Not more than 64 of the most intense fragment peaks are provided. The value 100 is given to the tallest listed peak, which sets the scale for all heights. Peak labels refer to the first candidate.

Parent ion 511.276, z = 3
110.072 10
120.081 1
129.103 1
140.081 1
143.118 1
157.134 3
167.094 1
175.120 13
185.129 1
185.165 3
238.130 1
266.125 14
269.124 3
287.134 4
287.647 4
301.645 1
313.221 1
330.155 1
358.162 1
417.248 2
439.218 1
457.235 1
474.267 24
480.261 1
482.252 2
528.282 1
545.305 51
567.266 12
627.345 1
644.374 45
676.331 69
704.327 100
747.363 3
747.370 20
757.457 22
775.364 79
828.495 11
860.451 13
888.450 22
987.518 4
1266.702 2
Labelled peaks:
b(6)+: 704.327
b(7)+: 775.364
a(6)+: 676.331
y(5)+: 545.305
y(6)+: 644.374
y(4)+: 474.267
y(7)+: 757.457
b(8)+: 888.450
a(7)+: 747.370
b(2)+: 266.125
y(1)+: 175.120
a(8)+: 860.451
b(5)+: 567.266
y(8)+: 828.495
imm. H: 110.072
b(9)+: 987.518
y(2)-NH3+: 287.134
internal AL-CO: 157.134
y(3)+: 417.248
y(12)+: 1266.702
y(5)-NH3+: 528.282
y(6)-NH3+: 627.345
internal AL: 185.129
a(2)+: 238.130
imm. F: 120.081
Suggested sequence: (cam)-AHPFGHALVAGIER
Probability: 0.75
Alternative assignments: none of these [0.25]

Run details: Sample source (organism): Verticillium dahliae JR2. Proteins were cut into peptides with trypsin. The measurements were made on Q Exactive HF. Note that fragments of known charge are reported as if singly charged.